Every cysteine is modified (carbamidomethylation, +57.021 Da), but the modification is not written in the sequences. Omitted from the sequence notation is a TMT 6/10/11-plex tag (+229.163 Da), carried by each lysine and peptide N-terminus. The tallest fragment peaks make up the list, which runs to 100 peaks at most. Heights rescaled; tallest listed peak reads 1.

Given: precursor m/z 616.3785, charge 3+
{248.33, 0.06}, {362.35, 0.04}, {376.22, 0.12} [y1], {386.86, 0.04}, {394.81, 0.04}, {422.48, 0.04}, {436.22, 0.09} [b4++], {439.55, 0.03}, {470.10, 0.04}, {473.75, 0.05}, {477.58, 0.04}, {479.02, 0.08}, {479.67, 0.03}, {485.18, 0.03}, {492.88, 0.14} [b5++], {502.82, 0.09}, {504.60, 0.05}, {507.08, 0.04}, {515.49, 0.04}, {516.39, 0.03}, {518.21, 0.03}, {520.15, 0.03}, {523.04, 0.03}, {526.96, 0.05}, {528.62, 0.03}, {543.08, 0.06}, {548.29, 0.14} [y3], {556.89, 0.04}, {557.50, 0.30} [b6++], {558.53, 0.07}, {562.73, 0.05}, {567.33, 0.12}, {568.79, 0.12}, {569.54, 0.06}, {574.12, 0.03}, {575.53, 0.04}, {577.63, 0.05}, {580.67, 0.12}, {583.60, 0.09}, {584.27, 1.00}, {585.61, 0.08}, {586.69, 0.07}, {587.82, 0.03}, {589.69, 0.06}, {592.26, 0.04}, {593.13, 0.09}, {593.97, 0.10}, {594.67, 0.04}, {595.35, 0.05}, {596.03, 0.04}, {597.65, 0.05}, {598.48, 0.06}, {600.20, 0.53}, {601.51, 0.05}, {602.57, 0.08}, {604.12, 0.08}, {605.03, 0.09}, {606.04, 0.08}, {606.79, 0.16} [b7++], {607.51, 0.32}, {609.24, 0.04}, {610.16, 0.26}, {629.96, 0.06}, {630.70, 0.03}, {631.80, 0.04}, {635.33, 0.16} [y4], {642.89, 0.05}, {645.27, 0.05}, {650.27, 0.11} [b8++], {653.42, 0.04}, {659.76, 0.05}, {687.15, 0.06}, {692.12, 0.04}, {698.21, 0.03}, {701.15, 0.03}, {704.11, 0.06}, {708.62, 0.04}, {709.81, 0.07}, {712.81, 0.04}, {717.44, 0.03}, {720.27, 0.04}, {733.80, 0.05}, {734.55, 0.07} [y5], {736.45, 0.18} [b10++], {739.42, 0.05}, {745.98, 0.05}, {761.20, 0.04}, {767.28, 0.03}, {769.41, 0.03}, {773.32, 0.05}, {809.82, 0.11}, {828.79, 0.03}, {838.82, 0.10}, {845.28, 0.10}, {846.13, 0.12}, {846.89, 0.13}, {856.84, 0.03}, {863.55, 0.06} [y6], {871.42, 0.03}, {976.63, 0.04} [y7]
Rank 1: KGQVLEVSGN[Deamidated]K
ID confidence: confident
Modified residues: deamidation on N10
Molecular formula: C73[13C]12H146N17[15N]3O24
Calculated mass: 1846.1132 Da
Source protein: Vacuolar proton pump subunit B (PAPYR_10012, A0ABQ8U8N5)
Location: 41-51
Protein's organism: Paratrimastix pyriformis

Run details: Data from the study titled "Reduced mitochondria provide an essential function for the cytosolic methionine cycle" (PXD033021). Species of origin: Paratrimastix pyriformis. The sample: material: cells; tmt channels: differential centrifugation subcellular fractions (LOPIT). Digested with trypsin. These are CID spectra acquired on Orbitrap Fusion. MS2 resolution: low (0.5 m/z tolerance).